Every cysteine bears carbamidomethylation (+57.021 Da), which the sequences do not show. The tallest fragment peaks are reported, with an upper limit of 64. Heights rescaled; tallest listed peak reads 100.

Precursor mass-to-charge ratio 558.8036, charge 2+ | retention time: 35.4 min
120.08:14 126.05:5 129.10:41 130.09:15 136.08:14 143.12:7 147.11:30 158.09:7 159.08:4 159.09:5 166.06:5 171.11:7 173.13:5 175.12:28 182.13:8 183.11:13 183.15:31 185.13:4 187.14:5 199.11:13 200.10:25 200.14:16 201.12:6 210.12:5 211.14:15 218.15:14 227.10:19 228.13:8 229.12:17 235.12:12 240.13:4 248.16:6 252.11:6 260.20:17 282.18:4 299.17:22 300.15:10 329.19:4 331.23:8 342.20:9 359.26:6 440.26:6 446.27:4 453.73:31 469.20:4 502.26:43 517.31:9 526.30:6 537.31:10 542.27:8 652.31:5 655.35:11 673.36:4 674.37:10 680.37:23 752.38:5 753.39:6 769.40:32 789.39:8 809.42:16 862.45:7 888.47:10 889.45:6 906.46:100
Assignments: y8 (906.46) | y9^2 (502.26) | y8^2 (453.73) | a2 (183.15) | y1 (175.12) | y6 (680.37) | y7 (809.42) | b2 (211.14) | Y immonium (136.08) | y8-H2O (888.47) | y5 (517.31) | y1-NH3 (158.09) | y8-NH3 (889.45) | y4 (446.27)
Leading candidate: LPPEYAATVR - almost certain
Mods: none | Formula: C51H81N13O15 | Theoretical neutral mass: 1115.5975 Da | Precursor error: -4.4 ppm | Intensity explained: 39% | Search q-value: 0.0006 | Organism: Mus musculus | Observed mass: 1115.593 Da | Stretches of unproven order: A7-V9

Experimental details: Sampled organism(s): Mus musculus. Sample conditions: material: male germ cells; fraction: fraction 2. Proteolysis: trypsin. The instrument in this experiment was Q Exactive HF; ions were fragmented by HCD.